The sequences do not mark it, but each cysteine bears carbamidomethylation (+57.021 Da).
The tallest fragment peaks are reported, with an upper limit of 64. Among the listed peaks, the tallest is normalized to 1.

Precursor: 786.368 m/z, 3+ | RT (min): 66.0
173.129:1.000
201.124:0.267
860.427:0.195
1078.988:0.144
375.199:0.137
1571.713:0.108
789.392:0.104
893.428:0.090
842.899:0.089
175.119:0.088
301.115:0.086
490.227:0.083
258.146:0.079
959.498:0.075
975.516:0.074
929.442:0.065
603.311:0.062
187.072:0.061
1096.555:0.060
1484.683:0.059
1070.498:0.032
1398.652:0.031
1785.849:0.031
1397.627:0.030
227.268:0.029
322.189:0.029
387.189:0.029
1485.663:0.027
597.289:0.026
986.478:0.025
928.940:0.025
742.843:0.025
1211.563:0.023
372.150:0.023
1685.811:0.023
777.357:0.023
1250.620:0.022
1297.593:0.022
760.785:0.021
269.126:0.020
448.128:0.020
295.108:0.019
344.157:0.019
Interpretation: TVGENATLSSGEDHVAWLDAER
How sure: 99%
PTMs: none
Chemical formula: C99H153N29O38
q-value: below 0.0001
Protein match: Endonuclease (Pden_2088, A1B3T6)
Species: Paracoccus denitrificans
Precursor neutral mass: 2356.082 Da
Order taken from the database: T1-V2, S10-D13, A20-E21
Assigned peaks:
y1	175.119
y3	375.199
y4	490.227
y5	603.311
y6	789.392
y7	860.427
y8	959.498
y9	1096.555
y13	1484.683
y13++	742.843
y14	1571.713
y15++	842.899
y16	1785.849
y16++	893.428
y17++	928.940
y20++	1078.988
b2	201.124
b3	258.146
b4	387.189
y10-H2O++	597.289
y14-H2O++	777.357
y20-NH3++	1070.498
a2	173.129
int. GE	187.072
int. GEN	301.115
int. GENA	372.150

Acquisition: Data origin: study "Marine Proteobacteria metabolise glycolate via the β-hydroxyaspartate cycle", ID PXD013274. The sample comes from Paracoccus denitrificans PD1222. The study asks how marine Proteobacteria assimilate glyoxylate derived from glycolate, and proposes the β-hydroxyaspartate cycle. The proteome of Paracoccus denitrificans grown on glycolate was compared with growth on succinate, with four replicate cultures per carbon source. Mid-exponential cells in minimal medium with succinate or glycolate; SDS lysis with heat and sonication, TCEP reduction, iodoacetamide alkylation, SP3 cleanup, trypsin digestion, C18 desalting; LC-MS/MS on Q Exactive. Experimental condition: strain: PD1222; material: cells; time: mid-exponential phase; extract: SDS lysate, tryptic peptides (SP3). The digestion used trypsin. MS/MS acquired on Q Exactive.